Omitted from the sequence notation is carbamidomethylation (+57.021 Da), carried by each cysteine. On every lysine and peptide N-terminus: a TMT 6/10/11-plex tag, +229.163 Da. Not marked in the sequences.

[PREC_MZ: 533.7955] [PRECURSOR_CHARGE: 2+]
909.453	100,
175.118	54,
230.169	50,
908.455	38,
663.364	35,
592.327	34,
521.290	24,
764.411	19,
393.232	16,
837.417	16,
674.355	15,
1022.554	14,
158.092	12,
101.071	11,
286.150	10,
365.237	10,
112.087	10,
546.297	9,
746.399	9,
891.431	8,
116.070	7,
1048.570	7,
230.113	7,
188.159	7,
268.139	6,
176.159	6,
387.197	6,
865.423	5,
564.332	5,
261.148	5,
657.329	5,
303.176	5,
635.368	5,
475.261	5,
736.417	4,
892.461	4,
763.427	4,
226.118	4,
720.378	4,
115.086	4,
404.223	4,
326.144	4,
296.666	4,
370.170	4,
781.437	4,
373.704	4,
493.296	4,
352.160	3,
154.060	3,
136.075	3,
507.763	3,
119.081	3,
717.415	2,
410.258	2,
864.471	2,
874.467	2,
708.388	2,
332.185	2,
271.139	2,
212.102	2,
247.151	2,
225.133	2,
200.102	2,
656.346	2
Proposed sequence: YQAATQR
Assignment confidence: 99%
Mods: only the fixed ones
Precursor error: -0.5 ppm
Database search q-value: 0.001
Source protein: Dedicator of cytokinesis 1 (NEMVEDRAFT_v1g159083, A7RIE1)
Residues: 1258-1264
Organism: Nematostella vectensis
Order not shown by the fragments: none
Ions assigned: 175.118 (y1), 303.176 (y2), 404.223 (y3), 475.261 (y4), 546.297 (y5), 674.355 (y6), 393.232 (b1), 521.290 (b2), 592.327 (b3), 663.364 (b4), 764.411 (b5), 892.461 (b6), 158.092 (y1-NH3), 286.150 (y2-NH3), 387.197 (y3-NH3), 656.346 (y6-H2O), 657.329 (y6-NH3), 746.399 (b5-H2O), 365.237 (a1), 493.296 (a2), 564.332 (a3), 635.368 (a4), 736.417 (a5), 864.471 (a6), 200.102 (QA internal), 212.102 (TQ-H2O internal), 230.113 (TQ internal), 271.139 (QAA internal), 101.071 (imm(Q)), 112.087 (imm(R-NH3)), 136.075 (imm(Y)), 230.169 (whole tag)

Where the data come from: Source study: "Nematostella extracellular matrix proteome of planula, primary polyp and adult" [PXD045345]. The sample under study is from Nematostella vectensis. Sample details: material: decellularized mesoglea (extracellular matrix). For digestion, trypsin was used. Acquisition was done on Q Exactive.